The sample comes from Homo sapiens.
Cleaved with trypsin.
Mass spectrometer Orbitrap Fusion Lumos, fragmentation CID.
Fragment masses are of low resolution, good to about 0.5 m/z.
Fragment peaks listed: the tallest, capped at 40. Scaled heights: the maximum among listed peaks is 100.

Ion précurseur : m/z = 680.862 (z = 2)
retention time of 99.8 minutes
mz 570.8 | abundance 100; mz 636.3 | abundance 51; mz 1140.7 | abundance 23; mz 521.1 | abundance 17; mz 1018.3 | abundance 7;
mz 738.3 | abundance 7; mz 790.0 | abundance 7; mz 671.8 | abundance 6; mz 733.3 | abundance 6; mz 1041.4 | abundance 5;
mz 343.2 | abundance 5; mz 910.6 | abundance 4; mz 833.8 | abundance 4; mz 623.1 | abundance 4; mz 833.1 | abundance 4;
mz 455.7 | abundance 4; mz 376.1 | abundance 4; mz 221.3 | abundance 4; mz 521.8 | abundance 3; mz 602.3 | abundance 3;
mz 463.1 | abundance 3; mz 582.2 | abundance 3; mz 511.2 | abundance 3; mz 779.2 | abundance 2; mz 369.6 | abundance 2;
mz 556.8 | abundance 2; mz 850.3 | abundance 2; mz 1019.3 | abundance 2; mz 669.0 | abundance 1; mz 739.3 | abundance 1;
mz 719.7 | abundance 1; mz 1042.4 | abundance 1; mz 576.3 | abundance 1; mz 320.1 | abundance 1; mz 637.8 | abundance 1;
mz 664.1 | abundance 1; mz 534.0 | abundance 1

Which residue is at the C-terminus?
A, that is, alanine.

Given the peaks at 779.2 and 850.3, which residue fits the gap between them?
The residue mass of alanine (A) is 71.0, which matches the gap of 71.1.

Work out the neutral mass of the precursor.
First m/z − 1.00728, then × 2: 1359.709 Da.

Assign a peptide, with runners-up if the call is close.
1. [+229.1629]-LPAAGVGDMVMA (confidence 99%)

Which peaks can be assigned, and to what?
{"y_3": 320.1, "b_1": 343.2, "b_3": 511.2, "b_9^2": 521.1, "b_4": 582.2, "y_6": 623.1, "precursor-H2O^2": 671.8, "b_6": 738.3, "b_6 M+1": 739.3, "y_8": 779.2, "y_9": 850.3, "b_8": 910.6, "y_11": 1018.3, "y_11 M+1": 1019.3, "b_9": 1041.4, "b_9 M+1": 1042.4, "b_10": 1140.7}

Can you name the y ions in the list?
y3, y6, y8, y9 and y11.

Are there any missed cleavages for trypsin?
No missed cleavages.

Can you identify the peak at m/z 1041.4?
Peak at m/z 1041.4, assigned b_9: the first 9 residues (LPAAGVGDM), charge 1+.

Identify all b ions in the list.
b1, b3, b4, b6, b8, b9 and b10.